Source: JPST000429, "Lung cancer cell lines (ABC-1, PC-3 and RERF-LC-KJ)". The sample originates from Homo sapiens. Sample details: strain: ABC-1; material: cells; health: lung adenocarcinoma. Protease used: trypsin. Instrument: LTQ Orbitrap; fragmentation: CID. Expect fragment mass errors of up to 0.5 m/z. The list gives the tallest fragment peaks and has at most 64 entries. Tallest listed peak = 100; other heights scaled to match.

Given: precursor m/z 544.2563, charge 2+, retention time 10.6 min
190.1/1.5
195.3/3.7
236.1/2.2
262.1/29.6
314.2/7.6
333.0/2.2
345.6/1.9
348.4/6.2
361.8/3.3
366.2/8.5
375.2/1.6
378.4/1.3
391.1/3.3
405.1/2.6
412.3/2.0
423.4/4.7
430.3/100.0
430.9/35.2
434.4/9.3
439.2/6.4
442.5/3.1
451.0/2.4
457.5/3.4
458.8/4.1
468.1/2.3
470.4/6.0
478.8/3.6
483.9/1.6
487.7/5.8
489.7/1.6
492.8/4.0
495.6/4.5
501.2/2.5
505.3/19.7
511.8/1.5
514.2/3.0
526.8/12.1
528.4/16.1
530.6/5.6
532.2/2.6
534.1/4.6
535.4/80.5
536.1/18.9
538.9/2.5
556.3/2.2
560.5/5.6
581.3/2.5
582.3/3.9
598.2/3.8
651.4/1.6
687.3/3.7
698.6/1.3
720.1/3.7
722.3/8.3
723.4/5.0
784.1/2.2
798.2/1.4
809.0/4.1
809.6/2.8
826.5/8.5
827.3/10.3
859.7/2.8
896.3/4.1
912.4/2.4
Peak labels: 262.1 y2, 366.2 b3, 423.4 b4, 430.3 y7^2, 528.4 y4, 535.4 precursor-H2O^2, 560.5 b5, 722.3 y6, 723.4 y6+i, 826.5 b7
Likeliest peptide: IDHGHHESR - 0.99
Calculated mass: 1086.4955 Da | Matched intensity: 51% | Backbone bonds with an ion: 5 of 8 | Residues the ladder does not order: I1-D2, H6-E7, S8-R9